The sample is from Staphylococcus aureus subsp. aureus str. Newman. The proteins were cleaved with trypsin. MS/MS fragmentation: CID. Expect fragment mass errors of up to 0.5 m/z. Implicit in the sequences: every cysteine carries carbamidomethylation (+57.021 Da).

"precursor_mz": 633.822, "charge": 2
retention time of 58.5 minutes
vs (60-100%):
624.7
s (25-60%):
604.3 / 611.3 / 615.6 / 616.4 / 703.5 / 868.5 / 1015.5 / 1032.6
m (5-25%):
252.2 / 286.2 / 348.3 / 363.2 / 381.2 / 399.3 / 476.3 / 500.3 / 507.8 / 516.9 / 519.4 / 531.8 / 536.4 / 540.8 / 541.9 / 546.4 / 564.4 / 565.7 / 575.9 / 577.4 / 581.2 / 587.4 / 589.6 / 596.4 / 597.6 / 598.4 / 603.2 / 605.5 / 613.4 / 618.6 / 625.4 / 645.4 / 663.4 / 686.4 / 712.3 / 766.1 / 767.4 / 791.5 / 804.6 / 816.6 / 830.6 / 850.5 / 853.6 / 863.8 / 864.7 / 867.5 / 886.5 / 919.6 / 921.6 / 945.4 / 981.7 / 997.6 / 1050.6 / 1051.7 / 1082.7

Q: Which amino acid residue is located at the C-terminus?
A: R, that is, arginine.

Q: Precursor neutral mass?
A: It is 1265.629 Da, since (m/z − 1.00728) × 2 gives that value.

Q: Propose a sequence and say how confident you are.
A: YASELVQQYR[+10.0083] 99%

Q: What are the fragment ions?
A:
precursor-H2O 2+: 624.7
y5: 703.5
y4: 604.3
y8: 1032.6
y6: 816.6
y3: 476.3
y8 2+: 516.9
b9: 1082.7
b6: 663.4
y2: 348.3
b7: 791.5
b5-H2O: 546.4
b5: 564.4
y4-NH3: 587.4
b6-H2O: 645.4
b8: 919.6
y5-NH3: 686.4
y4 isotope: 605.5

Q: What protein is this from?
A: LysR family regulatory protein (NWMN_2233, A0A0H3KA59), residues 67 to 76.

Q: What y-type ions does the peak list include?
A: y2, y3, y4, y5, y6 and y8.

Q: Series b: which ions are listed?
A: b5, b6, b7, b8 and b9.